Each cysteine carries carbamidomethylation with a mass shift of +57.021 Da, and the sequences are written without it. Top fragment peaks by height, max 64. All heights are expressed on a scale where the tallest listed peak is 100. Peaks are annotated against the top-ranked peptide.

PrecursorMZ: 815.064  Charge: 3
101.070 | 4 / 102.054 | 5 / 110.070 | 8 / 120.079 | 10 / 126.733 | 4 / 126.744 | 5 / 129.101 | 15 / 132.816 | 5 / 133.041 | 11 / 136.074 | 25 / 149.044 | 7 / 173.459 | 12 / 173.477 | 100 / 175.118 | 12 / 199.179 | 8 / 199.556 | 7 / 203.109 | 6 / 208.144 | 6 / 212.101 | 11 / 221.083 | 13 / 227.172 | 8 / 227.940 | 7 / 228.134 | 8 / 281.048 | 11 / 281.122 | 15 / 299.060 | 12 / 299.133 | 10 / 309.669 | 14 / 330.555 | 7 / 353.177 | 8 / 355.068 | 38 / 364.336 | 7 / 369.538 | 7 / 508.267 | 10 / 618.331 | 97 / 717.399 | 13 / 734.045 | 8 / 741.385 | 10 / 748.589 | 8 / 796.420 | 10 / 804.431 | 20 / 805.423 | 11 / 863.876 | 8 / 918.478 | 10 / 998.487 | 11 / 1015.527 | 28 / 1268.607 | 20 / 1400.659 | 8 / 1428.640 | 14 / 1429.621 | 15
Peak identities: 175.118 y1, 618.331 y5, 309.669 y5++, 717.399 y6, 804.431 y7, 918.478 y8, 1015.527 y9, 508.267 y9++, 741.385 b6, 1268.607 b11, 1428.640 b12, 863.876 b15++, 998.487 y9-NH3, 199.179 internal LL-CO, 212.101 internal PN, 227.172 internal LL, 281.122 internal PNS-H2O, 299.133 internal PNS, 101.070 Q immonium, 102.054 E immonium, 110.070 H immonium, 120.079 F immonium, 133.041 C(cam) immonium, 136.074 Y immonium
Assignment: VDYLLHPTAEECPNSVPAFQR (prob. 0.90)
PTMs: only the fixed ones; Backbone bonds with an ion: 8 of 20; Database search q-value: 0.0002; Taxon: Labeo rohita; Order not fixed by the main ion series: V1-H6, P7-E11, P17-Q20

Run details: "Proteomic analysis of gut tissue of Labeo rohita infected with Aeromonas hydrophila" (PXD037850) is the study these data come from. Sample from Labeo rohita. Conditions of this sample: material: intestine tissue; treatment: vehicle (PBS injection); time: 48 hours post infection. The enzyme used for digestion was trypsin. Instrument: Orbitrap Fusion (fragmentation by HCD).